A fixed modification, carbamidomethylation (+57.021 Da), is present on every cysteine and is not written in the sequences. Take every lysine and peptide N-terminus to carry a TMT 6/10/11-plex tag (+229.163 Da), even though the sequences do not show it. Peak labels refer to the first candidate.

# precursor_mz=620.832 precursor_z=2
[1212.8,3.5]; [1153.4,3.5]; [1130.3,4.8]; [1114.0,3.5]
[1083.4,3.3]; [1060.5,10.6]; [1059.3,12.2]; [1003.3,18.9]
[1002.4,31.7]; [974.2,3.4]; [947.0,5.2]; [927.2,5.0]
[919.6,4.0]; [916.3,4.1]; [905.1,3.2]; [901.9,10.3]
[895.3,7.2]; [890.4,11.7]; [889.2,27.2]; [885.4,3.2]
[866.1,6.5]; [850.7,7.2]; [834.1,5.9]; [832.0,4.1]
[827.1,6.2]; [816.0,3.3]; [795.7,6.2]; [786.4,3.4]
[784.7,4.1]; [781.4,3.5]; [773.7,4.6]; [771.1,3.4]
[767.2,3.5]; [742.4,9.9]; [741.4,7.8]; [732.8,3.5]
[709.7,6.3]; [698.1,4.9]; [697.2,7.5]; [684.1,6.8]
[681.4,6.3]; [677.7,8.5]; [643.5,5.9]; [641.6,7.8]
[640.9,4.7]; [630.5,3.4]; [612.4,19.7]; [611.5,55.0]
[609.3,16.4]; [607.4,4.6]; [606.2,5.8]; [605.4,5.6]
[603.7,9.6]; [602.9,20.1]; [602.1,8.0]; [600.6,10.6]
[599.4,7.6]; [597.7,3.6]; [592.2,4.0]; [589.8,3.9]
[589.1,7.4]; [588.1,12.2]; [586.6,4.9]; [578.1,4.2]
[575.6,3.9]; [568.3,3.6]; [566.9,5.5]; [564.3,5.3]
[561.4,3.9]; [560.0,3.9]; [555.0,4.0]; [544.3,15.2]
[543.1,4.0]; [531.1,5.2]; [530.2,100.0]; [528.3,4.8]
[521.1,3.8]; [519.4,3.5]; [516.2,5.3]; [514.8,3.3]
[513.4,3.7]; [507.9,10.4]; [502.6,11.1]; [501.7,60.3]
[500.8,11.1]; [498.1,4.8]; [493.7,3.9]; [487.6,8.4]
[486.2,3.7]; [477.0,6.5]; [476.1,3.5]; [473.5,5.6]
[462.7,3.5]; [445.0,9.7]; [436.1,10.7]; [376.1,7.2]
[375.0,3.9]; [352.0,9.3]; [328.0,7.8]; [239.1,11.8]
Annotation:
  239.1 y2+
  352.0 y3+
  544.3 b3+
  742.4 b5+
  889.2 b6+
  1002.4 b7+
  1059.3 b8+
  445.0 a2+
  516.2 a3+
  611.5 p-H2O++
  890.4 b6+ M+1
  1003.3 b7+ M+1
Proposed peptide: GWAPTFLGY, probability 99%
Molecular formula: C59[13C]4H86N11[15N]O14; Theoretical neutral mass: 1239.6491 Da; Explained intensity: 24%; Protein's organism: Homo sapiens; Precursor neutral mass: 1239.649 Da; Stretches of unproven order: G1-A3, P4-T5

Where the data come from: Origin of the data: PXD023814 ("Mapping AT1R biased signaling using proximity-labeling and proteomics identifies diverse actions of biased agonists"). The biological material was derived from Homo sapiens. The sample: material: cells (streptavidin-enriched proximity-labeled proteins); genotype: doxycycline-inducible AT1R-APEX overexpression; extract: biotin-streptavidin enrichment; method: TMT multiplexed labeling, Orbitrap. Proteins were cut into peptides with trypsin. The fragments were produced by CID. Low-resolution MS/MS; allow 0.5 m/z on fragment masses.